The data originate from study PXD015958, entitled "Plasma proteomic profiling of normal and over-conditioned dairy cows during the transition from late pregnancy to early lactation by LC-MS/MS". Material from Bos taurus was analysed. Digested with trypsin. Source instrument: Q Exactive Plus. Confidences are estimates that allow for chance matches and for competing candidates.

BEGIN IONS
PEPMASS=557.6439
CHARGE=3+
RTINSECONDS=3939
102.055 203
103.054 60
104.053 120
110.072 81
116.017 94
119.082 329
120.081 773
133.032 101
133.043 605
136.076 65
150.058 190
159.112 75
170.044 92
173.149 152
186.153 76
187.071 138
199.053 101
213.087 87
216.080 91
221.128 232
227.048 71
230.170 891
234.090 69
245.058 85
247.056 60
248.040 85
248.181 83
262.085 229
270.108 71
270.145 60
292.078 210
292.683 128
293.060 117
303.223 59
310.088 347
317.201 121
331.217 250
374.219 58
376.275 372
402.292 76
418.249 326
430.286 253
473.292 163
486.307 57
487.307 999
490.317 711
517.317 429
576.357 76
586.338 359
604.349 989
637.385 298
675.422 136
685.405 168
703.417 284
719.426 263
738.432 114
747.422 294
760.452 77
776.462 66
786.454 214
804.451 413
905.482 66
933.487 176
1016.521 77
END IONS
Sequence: (+229.16)-TVGPYGETFNK(+229.16)
Probability correct: 0.99
Alternative assignments: n/a
Modifications: a TMT 6/10/11-plex tag on the N-terminus and a TMT 6/10/11-plex tag on K11
Theoretical neutral mass: 1669.9081 Da
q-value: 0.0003
Measured neutral mass: 1669.910 Da
Stretches of unproven order: P4-Y5, G6-E7
Assigned peaks: 376.275 = y1; 490.317 = y2; 637.385 = y3; 738.432 = y4; 331.217 = b1; 430.286 = b2; 487.307 = b3; 747.422 = b5; 933.487 = b7; 473.292 = y2-NH3; 1016.521 = b8-H2O; 303.223 = a1; 402.292 = a2; 719.426 = a5; 102.055 = imm E; 120.081 = imm F; 136.076 = imm Y; 230.170 = intact tag